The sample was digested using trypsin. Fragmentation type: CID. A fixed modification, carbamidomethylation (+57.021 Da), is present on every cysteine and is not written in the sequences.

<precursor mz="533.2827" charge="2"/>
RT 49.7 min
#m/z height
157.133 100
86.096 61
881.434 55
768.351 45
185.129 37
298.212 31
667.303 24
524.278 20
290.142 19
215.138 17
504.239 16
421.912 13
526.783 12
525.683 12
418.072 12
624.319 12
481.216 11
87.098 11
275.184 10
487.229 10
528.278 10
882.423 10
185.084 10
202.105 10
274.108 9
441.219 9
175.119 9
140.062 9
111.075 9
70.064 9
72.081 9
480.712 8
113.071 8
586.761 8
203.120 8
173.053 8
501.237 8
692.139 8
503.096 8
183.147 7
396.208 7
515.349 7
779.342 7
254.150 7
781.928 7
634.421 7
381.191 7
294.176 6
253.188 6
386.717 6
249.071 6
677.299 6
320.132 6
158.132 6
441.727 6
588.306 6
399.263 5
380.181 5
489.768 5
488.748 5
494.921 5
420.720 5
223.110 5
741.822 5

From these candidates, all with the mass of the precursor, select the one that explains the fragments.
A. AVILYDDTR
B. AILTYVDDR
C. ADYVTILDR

B, that is, AILTYVDDR.

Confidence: 99%
Annotation:
157.133 → a2
86.096 → imm. L/I
881.434 → y7
768.351 → y6
185.129 → b2
298.212 → b3
667.303 → y5
524.278 → precursor-H2O++
290.142 → y2
215.138 → int LT
504.239 → y4
87.098 → imm. L/I iso1
441.219 → y7++
175.119 → y1
72.081 → imm. V
399.263 → b4